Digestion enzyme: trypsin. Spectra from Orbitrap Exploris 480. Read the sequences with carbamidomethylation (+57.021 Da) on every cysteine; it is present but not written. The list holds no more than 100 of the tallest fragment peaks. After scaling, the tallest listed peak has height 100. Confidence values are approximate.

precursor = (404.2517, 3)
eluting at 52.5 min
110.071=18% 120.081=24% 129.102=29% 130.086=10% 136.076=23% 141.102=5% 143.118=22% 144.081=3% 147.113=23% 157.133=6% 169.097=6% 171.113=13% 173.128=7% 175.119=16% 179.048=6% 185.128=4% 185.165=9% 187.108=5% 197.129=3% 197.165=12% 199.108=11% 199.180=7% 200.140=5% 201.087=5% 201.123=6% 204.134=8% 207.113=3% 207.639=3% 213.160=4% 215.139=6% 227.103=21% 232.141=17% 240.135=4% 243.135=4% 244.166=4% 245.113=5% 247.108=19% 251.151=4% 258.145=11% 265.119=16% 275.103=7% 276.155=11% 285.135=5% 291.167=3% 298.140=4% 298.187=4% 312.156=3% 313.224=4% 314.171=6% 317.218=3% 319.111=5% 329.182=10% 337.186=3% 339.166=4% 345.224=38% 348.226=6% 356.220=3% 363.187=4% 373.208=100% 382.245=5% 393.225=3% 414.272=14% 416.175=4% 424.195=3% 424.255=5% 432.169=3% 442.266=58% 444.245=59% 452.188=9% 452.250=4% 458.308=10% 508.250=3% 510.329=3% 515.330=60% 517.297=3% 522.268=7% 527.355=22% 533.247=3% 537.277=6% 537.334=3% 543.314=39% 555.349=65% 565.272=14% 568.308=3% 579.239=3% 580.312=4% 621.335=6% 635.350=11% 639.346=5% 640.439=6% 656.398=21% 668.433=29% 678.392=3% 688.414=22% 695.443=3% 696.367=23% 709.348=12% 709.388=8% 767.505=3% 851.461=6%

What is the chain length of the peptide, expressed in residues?
Number of residues: 11.

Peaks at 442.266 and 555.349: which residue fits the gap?
The two peaks differ by 113.083; this matches leucine or isoleucine (L/I), residue mass 113.084.

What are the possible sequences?
KAEIILVAPEK - confident, 99%

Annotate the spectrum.
  129.102 y1-H2O
  130.086 y1-NH3
  147.113 y1
  187.108 y3(2+)
  200.140 b2
  258.145 y2-H2O
  276.155 y2
  298.140 int APE
  312.156 b3-NH3
  314.171 int AEI
  329.182 b3
  356.220 int EII
  373.208 y3
  414.272 a4
  424.255 b4-H2O
  442.266 b4
  444.245 y4
  527.355 a5
  537.334 b5-H2O
  543.314 y5
  555.349 b5
  640.439 a6
  656.398 y6
  668.433 b6
  767.505 b7

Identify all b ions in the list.
b2, b3, b4, b5, b6 and b7.

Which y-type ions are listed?
y1, y2, y3, y4, y5 and y6.